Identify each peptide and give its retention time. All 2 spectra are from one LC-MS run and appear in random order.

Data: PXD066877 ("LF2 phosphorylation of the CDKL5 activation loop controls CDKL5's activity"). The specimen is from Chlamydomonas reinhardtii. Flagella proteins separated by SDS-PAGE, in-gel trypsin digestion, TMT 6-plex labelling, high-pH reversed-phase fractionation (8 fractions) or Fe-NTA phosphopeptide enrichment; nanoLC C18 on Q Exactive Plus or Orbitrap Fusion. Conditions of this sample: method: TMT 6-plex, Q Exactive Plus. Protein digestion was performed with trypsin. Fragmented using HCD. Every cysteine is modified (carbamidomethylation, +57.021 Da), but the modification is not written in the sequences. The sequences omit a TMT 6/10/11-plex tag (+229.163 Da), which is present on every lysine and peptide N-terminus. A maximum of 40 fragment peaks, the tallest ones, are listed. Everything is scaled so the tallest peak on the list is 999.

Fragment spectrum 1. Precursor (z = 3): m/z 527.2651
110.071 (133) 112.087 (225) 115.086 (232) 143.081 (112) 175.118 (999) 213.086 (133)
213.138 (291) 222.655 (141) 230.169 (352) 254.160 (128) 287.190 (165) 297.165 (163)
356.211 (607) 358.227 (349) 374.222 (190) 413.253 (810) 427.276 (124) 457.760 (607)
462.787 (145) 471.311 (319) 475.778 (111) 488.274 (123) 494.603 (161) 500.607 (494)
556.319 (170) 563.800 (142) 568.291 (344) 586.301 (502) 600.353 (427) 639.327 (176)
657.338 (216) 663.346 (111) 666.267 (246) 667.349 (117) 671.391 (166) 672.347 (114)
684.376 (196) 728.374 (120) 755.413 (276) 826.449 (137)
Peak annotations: 175.118 [y1 +R] | 222.655 [y3++ +LR] | 457.760 [y8++] | 563.800 [y10++ +PD] | 287.190 [b1 +G] | 666.267 [b4 +S(+79.97)PD] | 427.276 [y3-NH3] | 556.319 [y4-NH3] | 684.376 [y5-NH3] | 755.413 [y6-NH3] | 826.449 [y7-NH3] | 356.211 [b2-H3PO4] | 568.291 [b4-H3PO4] | 639.327 [b5-H3PO4] | 494.603 [precursor-H3PO4+++] | 115.086 [int AA-CO] | 143.081 [int AA] | 213.086 [int PD] | 112.087 [imm R-NH3] | 230.169 [tag ion]
Peptide call: GS(+79.97)PDAAAQELRR
How sure: 99%
RT (min): 115.7

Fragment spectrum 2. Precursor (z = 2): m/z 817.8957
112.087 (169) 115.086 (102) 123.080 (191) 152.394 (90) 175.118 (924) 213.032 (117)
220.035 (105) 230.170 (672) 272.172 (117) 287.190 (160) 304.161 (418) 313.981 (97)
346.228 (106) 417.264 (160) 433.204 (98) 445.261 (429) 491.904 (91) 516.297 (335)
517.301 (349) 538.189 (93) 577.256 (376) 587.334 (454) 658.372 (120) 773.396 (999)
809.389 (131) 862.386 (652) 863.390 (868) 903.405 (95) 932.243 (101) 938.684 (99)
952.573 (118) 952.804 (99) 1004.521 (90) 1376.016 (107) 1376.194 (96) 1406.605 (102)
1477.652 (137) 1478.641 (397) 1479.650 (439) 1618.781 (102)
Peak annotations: 175.118 [y1 +R] | 304.161 [y2 +E] | 433.204 [y3 +E] | 577.256 [y5 +GS] | 862.386 [y8 +VGE] | 287.190 [b1 +G] | 445.261 [b3 +SA] | 516.297 [b4 +A] | 587.334 [b5 +A] | 658.372 [b6 +A] | 773.396 [b7 +D] | 346.228 [a2] | 417.264 [a3] | 809.389 [precursor-NH3++] | 112.087 [imm R-NH3] | 230.170 [tag ion]
Peptide call: GSAAAADVGEGSEER
How sure: 99%
RT (min): 90.9